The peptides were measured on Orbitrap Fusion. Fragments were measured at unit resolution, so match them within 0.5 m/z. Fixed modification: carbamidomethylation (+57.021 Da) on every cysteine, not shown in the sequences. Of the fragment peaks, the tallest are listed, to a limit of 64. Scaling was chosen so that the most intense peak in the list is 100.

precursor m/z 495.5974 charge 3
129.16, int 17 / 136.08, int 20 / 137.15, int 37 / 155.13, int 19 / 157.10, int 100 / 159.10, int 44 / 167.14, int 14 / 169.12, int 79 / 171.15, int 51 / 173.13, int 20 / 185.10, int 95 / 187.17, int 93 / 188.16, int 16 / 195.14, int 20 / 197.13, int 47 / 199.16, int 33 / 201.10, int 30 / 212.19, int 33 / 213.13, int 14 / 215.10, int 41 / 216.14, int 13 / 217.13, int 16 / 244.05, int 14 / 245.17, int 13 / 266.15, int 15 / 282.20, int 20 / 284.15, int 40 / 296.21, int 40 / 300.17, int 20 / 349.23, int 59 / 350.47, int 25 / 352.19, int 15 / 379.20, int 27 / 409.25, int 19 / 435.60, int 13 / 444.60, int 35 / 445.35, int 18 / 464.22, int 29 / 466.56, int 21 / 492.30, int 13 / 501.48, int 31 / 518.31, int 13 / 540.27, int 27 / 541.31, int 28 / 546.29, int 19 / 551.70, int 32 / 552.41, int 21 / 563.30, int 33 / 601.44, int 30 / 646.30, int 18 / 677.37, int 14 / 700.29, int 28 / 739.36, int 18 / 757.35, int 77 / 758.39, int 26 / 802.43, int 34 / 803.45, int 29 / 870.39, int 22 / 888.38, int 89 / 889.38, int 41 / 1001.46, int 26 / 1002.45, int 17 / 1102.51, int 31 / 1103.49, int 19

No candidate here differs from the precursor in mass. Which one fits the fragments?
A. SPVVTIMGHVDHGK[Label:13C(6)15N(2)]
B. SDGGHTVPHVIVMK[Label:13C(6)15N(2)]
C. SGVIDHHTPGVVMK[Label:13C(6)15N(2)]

The peptide is SPVVTIMGHVDHGK[Label:13C(6)15N(2)] (A).

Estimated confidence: secure, 99%
Identified fragments: a2 at 157.10 | b2 at 185.10 | y8 at 888.38 | y7 at 757.35 | y3 at 349.23 | y8 M+1 at 889.38 | b3 at 284.15 | y1-H2O at 137.15 | y8++ or b13+++ at 444.60 | y5 at 563.30 | y2 at 212.19 | y10++ at 551.70 | y9++ at 501.48 | y10 at 1102.51 | y11++ at 601.44 | y4 at 464.22 | y6 at 700.29 | y7++ at 379.20 | y9 at 1001.46 | y7 M+1 at 758.39 | y8-H2O at 870.39 | y5++ at 282.20 | y2-NH3 at 195.14 | y1 at 155.13 | y5-NH3 at 546.29 | y10 M+1 at 1103.49 | y7-H2O at 739.36 | y9 M+1 at 1002.45 | b3-H2O at 266.15 | b2-H2O at 167.14 | y9-H2O++ at 492.30